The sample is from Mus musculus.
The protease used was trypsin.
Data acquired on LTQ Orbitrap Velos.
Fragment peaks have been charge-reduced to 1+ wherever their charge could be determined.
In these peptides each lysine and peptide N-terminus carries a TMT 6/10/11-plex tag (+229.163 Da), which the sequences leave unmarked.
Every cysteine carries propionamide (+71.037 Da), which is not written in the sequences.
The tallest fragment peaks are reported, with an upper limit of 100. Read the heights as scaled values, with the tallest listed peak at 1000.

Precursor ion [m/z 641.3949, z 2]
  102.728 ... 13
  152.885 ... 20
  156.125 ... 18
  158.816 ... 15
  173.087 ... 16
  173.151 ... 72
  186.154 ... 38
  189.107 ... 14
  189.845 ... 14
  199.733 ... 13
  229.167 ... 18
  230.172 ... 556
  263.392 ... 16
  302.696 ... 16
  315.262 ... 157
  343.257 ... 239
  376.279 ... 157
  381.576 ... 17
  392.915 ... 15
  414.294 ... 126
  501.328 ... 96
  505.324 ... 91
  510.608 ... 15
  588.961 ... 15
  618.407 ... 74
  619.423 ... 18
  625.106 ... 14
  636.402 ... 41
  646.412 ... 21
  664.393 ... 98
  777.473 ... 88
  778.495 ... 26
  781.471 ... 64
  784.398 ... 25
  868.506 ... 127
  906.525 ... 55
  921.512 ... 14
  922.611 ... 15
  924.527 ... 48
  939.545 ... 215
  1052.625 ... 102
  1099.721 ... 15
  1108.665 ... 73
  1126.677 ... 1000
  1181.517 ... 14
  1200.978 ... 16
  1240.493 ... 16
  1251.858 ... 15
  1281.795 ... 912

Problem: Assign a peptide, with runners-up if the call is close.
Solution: LASYLEK
Chance of being right: 99%

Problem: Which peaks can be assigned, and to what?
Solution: p+ = 1281.795; tag ion = 230.172; b1+ = 343.257; y6+ = 939.545; a1+ = 315.262; y1+ = 376.279; y5+ = 868.506; b2+ = 414.294; b4+ = 664.393; b3+ = 501.328; y2+ = 505.324; b5+ = 777.473; y3+ = 618.407; y4+ = 781.471; b6+ = 906.525; a4+ = 636.402

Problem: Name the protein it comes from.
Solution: Keratin, type I cuticular Ha5 (Krt35, Q497I4), residues 108 to 114.